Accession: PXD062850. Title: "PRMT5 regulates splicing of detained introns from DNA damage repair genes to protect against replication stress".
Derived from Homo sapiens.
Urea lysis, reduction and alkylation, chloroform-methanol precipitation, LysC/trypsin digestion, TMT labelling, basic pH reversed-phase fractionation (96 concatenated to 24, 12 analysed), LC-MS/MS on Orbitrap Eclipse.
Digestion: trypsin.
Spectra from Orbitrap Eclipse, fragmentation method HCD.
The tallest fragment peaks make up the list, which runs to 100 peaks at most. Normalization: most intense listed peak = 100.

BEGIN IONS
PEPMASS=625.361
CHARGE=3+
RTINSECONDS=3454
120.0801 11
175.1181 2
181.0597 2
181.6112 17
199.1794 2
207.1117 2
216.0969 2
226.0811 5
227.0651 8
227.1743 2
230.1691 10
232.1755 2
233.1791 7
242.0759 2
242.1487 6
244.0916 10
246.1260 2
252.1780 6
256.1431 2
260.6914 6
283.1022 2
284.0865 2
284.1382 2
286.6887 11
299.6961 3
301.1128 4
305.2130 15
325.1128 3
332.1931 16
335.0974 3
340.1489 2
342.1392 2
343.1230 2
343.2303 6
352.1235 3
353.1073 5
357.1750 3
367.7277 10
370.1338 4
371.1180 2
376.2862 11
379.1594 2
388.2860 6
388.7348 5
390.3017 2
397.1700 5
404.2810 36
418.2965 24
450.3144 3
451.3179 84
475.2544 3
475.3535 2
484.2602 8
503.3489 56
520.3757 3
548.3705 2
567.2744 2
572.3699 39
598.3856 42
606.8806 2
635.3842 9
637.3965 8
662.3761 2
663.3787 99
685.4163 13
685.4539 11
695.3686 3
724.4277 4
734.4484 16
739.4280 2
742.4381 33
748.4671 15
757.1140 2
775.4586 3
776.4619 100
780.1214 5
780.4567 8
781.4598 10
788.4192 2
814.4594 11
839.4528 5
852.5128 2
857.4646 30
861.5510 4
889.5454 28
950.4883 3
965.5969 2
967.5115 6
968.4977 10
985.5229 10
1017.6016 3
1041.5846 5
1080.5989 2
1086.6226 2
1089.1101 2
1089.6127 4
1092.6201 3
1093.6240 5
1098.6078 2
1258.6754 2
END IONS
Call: [TMTpro]-VVC[Carbamidomethyl]LIQN[Deamidated]GSFK[TMTpro]
Conf.: confident
Chemical formula: C72[13C]14H142N16[15N]4O23S; Intensity explained: 66%; Bonds covered: 10 of 10; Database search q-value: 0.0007; Source protein: Signal recognition particle subunit SRP72 (SRP72, O76094); Position in protein: 52-62; Species: Homo sapiens
Fragment ions: 451.3179 (y1+), 598.3856 (y2+), 299.6961 (y2++), 685.4163 (y3+), 742.4381 (y4+), 857.4646 (y5+), 985.5229 (y6+), 1098.6078 (y7+), 404.2810 (b1+), 503.3489 (b2+), 663.3787 (b3+), 776.4619 (b4+), 889.5454 (b5+), 1017.6016 (b6+), 724.4277 (y4-H2O+), 839.4528 (y5-H2O+), 967.5115 (y6-H2O+), 968.4977 (y6-NH3+), 484.2602 (y6-H2O++), 1080.5989 (y7-H2O+), 1258.6754 (b9-H2O+), 376.2862 (a1+), 475.3535 (a2+), 635.3842 (a3+), 748.4671 (a4+), 861.5510 (a5+), 199.1794 (LI-CO internal), 216.0969 (QN[Deamidated]-CO internal), 227.1743 (LI internal), 242.1487 (IQ internal), 244.0916 (QN[Deamidated] internal), 301.1128 (QN[Deamidated]G internal), 357.1750 (IQN[Deamidated] internal), 120.0801 (imm F), 305.2130 (tag ion)